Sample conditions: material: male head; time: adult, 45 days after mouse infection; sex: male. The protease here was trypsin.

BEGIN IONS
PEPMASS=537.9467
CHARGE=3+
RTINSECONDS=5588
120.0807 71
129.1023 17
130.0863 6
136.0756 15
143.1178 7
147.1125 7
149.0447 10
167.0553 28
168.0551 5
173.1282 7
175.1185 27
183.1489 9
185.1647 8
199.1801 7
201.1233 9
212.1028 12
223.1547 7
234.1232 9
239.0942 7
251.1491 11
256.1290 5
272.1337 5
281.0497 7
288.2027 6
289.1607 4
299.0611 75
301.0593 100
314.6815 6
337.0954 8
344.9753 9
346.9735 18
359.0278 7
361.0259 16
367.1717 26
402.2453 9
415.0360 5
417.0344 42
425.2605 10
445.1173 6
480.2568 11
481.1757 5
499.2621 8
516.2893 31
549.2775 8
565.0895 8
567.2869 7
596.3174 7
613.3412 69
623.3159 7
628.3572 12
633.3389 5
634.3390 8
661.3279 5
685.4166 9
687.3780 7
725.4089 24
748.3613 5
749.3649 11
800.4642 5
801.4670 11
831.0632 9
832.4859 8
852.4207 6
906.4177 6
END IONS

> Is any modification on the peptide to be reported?
Negative.

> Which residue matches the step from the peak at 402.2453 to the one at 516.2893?
The interval measures 114.0440 and matches asparagine (N), residue mass 114.0429.

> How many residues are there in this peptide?
Its length is 14 residues.

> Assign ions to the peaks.
120.0807 is F immonium, 175.1185 is y1, 212.1028 is b2-H2O, 272.1337 is y2-NH3, 289.1607 is y2, 367.1717 is b3, 402.2453 is y3, 480.2568 is b4, 499.2621 is y4-NH3, 516.2893 is y4, 549.2775 is b5-H2O, 567.2869 is b5, 596.3174 is y5-NH3, 613.3412 is y5, 852.4207 is b8

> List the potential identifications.
TQHISIGDFPNINR (prob. 99%)